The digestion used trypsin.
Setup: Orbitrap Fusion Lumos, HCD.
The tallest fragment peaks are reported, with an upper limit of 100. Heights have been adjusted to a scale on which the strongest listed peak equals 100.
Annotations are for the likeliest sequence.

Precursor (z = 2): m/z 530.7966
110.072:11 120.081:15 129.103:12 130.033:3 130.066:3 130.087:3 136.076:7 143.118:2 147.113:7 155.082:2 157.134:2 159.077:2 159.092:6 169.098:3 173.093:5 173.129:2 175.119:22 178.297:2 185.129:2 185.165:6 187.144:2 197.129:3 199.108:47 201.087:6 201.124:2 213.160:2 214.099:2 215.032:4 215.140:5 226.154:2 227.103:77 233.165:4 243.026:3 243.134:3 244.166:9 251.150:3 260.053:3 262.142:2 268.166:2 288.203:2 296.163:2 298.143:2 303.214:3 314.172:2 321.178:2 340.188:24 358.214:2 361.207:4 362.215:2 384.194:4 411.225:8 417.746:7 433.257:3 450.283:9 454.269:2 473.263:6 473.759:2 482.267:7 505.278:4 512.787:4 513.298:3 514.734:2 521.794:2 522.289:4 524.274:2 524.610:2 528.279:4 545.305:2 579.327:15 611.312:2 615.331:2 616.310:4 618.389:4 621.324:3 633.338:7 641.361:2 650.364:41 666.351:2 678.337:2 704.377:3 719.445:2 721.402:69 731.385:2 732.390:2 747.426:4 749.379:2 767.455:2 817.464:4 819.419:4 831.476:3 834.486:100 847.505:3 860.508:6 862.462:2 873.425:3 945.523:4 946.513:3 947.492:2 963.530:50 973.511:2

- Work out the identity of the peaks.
  y1 (175.119), y2 (303.214), y3 (450.283), y4 (579.327), y5 (650.364), y6 (721.402), y6 2+ (361.207), y7 (834.486), y7 2+ (417.746), y8 (963.530), b2 (227.103), b3 (340.188), b4 (411.225), b5 (482.267), b6 (611.312), y3-NH3 (433.257), y5-NH3 (633.338), y6-NH3 (704.377), y7-NH3 (817.464), y8-H2O (945.523), y8-H2O 2+ (473.263), y8-NH3 2+ (473.759), a2 (199.108), a5 (454.269), precursor-H2O 2+ (521.794), int(LA-CO) (157.134), int(AE-CO) (173.093), int(LA) (185.129), int(AE) (201.087), int(EL-CO) (215.140), int(EL) (243.134), int(ELA-H2O) (296.163), int(ELA) (314.172), immonium F (120.081)

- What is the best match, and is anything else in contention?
  PELAAEFKR, probability 99%

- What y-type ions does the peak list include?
  y1, y2, y3, y4, y5, y6, y7 and y8.

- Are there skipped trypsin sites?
  The peptide has 1, after K8.

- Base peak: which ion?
  m/z 834.486, ion y7, the last 7 residues (LAAEFKR), charge 1+.

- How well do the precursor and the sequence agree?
  The theoretical value, m/z 530.7929, yields a relative error of +6.9 ppm.